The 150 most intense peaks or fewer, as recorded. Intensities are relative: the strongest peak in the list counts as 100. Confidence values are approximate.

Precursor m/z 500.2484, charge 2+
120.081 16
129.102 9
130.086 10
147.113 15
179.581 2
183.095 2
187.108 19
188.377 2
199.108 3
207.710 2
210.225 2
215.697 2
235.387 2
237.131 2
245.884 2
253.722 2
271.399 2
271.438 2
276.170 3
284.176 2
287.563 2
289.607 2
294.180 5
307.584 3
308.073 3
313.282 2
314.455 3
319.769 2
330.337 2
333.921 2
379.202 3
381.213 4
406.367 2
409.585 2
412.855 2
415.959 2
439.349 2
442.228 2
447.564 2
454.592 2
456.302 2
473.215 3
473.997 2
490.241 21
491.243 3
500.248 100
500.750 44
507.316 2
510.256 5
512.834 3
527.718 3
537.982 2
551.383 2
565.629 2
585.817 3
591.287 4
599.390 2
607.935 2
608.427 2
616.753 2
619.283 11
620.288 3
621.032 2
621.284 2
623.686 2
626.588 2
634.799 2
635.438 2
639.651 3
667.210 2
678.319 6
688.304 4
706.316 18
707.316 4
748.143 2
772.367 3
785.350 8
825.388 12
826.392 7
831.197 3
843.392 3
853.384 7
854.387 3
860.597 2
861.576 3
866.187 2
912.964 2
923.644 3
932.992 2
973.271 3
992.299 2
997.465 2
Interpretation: RFADESFK (prob. 99%)
Modifications: none | Molecular formula: C45H66N12O14 | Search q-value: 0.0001 | Residues whose order the peaks leave open: F2-D4
Ions assigned:
y1 147.11
y2 294.18
y3 381.21
y4 510.26
y7 843.39
b4 490.24
b5 619.28
b6 706.32
b7 853.38
y1-H2O 129.10
y1-NH3 130.09
y2-H2O 276.17
b4-NH3 473.22
b6-H2O 688.30
a5 591.29
a6 678.32
a7 825.39
p(2+) 500.25
F immonium 120.08
b4+i 491.24
p(2+)+i 500.75
b5+i 620.29
b6+i 707.32
a7+i 826.39
b7+i 854.39

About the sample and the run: organism=Chlamydomonas reinhardtii. Sample conditions: material: soluble secretome of mating gametes; extract: SDS-PAGE gel slice, tryptic digest. Protein cleavage by trypsin. The peptides were measured on Orbitrap Fusion.